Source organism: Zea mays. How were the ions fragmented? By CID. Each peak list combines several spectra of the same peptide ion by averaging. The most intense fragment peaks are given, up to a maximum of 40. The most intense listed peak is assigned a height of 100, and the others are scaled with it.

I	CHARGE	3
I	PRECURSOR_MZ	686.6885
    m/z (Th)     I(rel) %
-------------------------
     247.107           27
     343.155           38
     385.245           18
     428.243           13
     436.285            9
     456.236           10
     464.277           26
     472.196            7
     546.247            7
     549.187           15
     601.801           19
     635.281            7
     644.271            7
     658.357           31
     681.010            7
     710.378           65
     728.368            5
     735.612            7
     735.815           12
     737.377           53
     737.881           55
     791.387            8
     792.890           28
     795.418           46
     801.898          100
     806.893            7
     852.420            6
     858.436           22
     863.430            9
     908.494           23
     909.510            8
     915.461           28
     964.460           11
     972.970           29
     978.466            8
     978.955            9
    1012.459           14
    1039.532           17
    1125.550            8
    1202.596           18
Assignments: 385.245 (y3) | 658.357 (y5) | 795.418 (y6) | 908.494 (y7) | 1039.532 (y8) | 1202.596 (y9) | 601.801 (y9^2) | 737.377 (y12^2) | 801.898 (y13^2) | 858.436 (y14^2) | 915.461 (y15^2) | 972.970 (y16^2) | 343.155 (b3) | 456.236 (b4) | 728.368 (y12-H2O^2) | 792.890 (y13-H2O^2) | 964.460 (y16-NH3^2) | 428.243 (a4) | 681.010 (p-NH3^3) | 472.196 (internal DNIE) | 737.881 (y12^2+i) | 909.510 (y7+i)
Plausible peptides:
#1 LDNIETGIYMLHC[Carbamidomethyl]LPLR [very high, 99%]
Modified residues: carbamidomethylation on C13 | Formula: C91H148N24O26S2 | Theoretical neutral mass: 2057.0438 Da | Bond coverage: 11 of 16 | Stretches of unproven order: T6-I8, C13-L14, P15-R17